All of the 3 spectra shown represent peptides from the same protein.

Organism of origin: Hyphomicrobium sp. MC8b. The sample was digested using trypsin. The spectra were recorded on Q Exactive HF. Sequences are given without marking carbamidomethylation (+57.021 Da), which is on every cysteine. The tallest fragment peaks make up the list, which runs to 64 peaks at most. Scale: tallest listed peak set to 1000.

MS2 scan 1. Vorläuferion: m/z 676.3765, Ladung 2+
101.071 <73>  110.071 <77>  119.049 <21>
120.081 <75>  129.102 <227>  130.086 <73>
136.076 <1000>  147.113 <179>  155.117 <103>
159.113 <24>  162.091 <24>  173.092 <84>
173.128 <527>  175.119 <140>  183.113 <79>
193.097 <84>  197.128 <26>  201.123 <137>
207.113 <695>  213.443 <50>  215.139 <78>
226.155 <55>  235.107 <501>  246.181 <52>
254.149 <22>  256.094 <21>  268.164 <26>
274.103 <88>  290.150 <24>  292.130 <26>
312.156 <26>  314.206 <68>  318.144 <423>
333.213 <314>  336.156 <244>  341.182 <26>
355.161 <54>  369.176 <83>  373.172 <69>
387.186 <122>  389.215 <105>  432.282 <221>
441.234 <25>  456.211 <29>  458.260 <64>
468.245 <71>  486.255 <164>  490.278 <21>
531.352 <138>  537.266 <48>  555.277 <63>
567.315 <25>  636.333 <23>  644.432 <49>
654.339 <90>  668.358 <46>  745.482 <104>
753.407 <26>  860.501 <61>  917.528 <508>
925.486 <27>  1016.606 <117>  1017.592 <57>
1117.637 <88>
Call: YATVGDTIVVSVK 99%
Peak assignments: 129.102 y1-H2O; 130.086 y1-NH3; 136.076 imm(Y); 147.113 y1; 173.092 internal-AT; 173.128 internal-TV-CO; 183.113 internal-TV-H2O; 197.128 internal-TI-H2O; 201.123 internal-TV; 207.113 a2; 215.139 internal-TI; 235.107 b2; 246.181 y2; 256.094 internal-GDT-H2O; 274.103 internal-GDT; 314.206 y6-NH3^2; 318.144 b3-H2O; 333.213 y3; 336.156 b3; 373.172 internal-TVGD; 387.186 internal-GDTI; 432.282 y4; 531.352 y5; 644.432 y6; 745.482 y7; 860.501 y8; 917.528 y9; 1016.606 y10; 1117.637 y11

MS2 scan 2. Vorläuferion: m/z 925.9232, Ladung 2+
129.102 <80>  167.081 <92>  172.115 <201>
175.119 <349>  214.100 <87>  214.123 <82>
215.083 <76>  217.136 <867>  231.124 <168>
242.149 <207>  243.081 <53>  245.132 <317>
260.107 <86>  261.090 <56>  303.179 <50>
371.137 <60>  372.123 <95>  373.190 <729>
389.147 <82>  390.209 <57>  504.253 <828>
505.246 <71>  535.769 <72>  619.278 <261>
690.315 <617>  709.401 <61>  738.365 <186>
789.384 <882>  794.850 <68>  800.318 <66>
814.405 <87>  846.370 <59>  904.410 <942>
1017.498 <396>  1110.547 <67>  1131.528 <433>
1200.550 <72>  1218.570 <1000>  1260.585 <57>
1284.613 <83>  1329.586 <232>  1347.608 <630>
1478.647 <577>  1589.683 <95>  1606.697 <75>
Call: MIQMESNLDVADNSGAR 99%
Peak assignments: 175.119 y1; 217.136 a2; 242.149 internal-IQ; 243.081 internal-ME-H2O; 245.132 b2; 260.107 internal-QM; 261.090 internal-ME; 303.179 y3; 371.137 internal-QME-H2O; 373.190 b3; 389.147 internal-QME; 390.209 y4; 504.253 y5; 619.278 y6; 690.315 y7; 789.384 y8; 794.850 y15-H2O^2; 904.410 y9; 1017.498 y10; 1131.528 y11; 1200.550 y12-H2O; 1218.570 y12; 1329.586 b12-H2O; 1478.647 y14; 1589.683 y15-NH3; 1606.697 y15

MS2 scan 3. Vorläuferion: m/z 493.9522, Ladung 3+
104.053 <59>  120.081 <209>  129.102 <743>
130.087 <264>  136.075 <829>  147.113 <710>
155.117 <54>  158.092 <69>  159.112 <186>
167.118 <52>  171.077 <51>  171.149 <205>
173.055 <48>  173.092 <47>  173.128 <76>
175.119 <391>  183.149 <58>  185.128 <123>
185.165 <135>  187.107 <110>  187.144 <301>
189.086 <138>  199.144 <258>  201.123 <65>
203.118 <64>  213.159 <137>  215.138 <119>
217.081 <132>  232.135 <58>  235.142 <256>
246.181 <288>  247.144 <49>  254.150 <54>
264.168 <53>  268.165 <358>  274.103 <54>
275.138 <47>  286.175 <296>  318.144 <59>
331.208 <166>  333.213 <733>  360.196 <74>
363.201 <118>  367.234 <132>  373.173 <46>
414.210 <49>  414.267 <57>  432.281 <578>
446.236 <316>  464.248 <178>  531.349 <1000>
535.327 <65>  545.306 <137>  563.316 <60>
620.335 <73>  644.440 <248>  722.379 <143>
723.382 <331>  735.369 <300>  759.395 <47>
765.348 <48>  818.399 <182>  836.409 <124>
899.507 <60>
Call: KYATVGDTIVVSVK 99%
Peak assignments: 129.102 y1-H2O; 130.087 y1-NH3; 136.075 imm(Y); 147.113 y1; 159.112 internal-VS-CO; 171.149 internal-VV-CO; 173.055 internal-GD; 173.092 internal-AT; 173.128 internal-TV-CO; 185.165 internal-IV-CO; 187.107 internal-VS; 187.144 internal-TI-CO; 189.086 internal-DT-CO; 199.144 internal-VV; 201.123 internal-TV; 213.159 internal-IV; 215.138 internal-TI; 217.081 internal-DT; 246.181 y2; 264.168 a2; 268.165 internal-VVS-H2O; 274.103 internal-GDT; 275.138 b2-NH3; 286.175 internal-VVS; 333.213 y3; 363.201 b3; 373.173 internal-TVGD; 414.267 y4-H2O; 432.281 y4; 446.236 b4-H2O; 464.248 b4; 531.349 y5; 535.327 a5; 545.306 b5-H2O; 563.316 b5; 620.335 b6; 644.440 y6; 735.369 b7; 818.399 b8-H2O; 836.409 b8; 899.507 y9-H2O

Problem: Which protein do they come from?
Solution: Large ribosomal subunit protein uL14 (rplN, A0A1I7NCR9, Hyphomicrobium facile).

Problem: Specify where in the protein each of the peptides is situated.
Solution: MIQMESNLDVADNSGAR (1-17), KYATVGDTIVVSVK (31-44), YATVGDTIVVSVK (32-44).

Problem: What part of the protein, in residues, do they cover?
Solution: 31 out of 122 residues (25%).